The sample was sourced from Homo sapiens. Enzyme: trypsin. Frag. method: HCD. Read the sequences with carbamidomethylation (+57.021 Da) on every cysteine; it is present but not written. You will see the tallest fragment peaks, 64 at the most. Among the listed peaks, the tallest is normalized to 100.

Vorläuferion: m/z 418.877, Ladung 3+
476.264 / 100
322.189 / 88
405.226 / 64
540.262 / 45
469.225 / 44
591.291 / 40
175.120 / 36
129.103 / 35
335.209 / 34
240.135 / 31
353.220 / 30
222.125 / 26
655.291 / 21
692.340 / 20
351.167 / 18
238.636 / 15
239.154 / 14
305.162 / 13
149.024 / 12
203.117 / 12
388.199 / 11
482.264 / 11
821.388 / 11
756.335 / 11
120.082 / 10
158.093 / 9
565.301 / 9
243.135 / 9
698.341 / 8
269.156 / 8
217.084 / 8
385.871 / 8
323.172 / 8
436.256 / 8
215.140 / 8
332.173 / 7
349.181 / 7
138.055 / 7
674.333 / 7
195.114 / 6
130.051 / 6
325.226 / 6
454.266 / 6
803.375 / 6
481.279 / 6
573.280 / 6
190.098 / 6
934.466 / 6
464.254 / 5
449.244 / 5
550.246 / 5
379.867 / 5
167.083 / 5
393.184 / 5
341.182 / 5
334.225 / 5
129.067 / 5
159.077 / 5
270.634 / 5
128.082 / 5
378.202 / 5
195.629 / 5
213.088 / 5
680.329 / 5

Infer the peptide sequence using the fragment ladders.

For the precursor at m/z 418.877 in charge state 3+, the neutral mass is 1253.609 Da.

y series (read from the C-terminus; start 19.018, water plus a proton):
y1 175.120: +156.102 = R
y2 322.189: +147.069 = F
y3 469.225: +147.036 = M(+15.99)
y4 540.262: +71.037 = A
y5 655.291: +115.029 = D
y6 756.335: +101.044 = T
How far from the last y ion to MH+? 498.28 = a gap, left open

Combined: [gap 498.28]TDAM(+15.99)FR. These steps give only the mass of each gap.

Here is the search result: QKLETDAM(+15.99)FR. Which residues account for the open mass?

498.28 Da is QKLE, whose residues add up to 498.280.
Total: 1253.607 Da calculated, 1253.609 Da from the precursor.

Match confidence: 99%
Annotated peaks:
mz,ion
120.082,F immonium
158.093,y1-NH3
175.120,y1
238.636,y4-CH4SO(2+)
239.154,b2-H2O
240.135,b2-NH3
270.634,y4(2+)
305.162,y2-NH3
322.189,y2
349.181,b6-H2O(2+)
353.220,b3-NH3
405.226,y3-CH4SO
469.225,y3
476.264,y4-CH4SO
481.279,b4-H2O
482.264,b4-NH3
540.262,y4
591.291,y5-CH4SO
655.291,y5
692.340,y6-CH4SO
698.341,b6-NH3
756.335,y6
821.388,y7-CH4SO
934.466,y8-CH4SO